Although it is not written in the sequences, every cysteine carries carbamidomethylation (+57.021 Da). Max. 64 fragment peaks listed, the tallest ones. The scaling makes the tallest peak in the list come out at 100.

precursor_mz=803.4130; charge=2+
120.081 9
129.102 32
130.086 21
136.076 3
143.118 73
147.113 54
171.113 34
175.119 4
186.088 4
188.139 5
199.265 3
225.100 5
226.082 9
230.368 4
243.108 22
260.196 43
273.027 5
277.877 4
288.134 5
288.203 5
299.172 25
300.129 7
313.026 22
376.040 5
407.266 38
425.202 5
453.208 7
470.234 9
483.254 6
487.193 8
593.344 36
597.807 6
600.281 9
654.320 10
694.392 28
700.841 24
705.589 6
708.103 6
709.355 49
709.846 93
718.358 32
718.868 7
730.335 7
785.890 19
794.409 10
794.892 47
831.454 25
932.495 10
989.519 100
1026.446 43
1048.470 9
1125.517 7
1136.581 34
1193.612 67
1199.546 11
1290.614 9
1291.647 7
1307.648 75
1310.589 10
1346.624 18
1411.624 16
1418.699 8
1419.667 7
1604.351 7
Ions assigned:
- y1 +K, 147.113
- y2 +L, 260.196
- y3 +F, 407.266
- y4 +W, 593.344
- y5 +T, 694.392
- y6 +H, 831.454
- y7 +T, 932.495
- y8 +G, 989.519
- y9 +F, 1136.581
- y10 +G, 1193.612
- y11 +N, 1307.648
- y11++, 654.320
- y12++ +Q, 718.358
- b2 +GI, 171.113
- b3 +Q, 299.172
- b5 +NG, 470.234
- b11, 1199.546
- b11++, 600.281
- b12 +F, 1346.624
- y1-H2O, 129.102
- y1-NH3, 130.086
- y11-NH3, 1290.614
- y12-NH3, 1418.699
- y12-H2O++, 709.355
- y12-NH3++, 709.846
- b5-NH3, 453.208
- a2, 143.118
- prec-H2O++, 794.409
- prec-NH3++, 794.892
- int. QN, 243.108
- int. TW, 288.134
- int. QNG, 300.129
- Imm-F, 120.081
Top candidate: GIQNGFGTHTWFLK
Posterior probability: 99%
Next best: none in contention
Modifications: none
Elemental formula: C76H108N20O19
Precursor error: +0.9 ppm
Bond coverage: 12 of 13
Neutral mass: 1604.811 Da

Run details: The sample was prepared from Homo sapiens. The protease used was trypsin. Fragment ions were generated by HCD.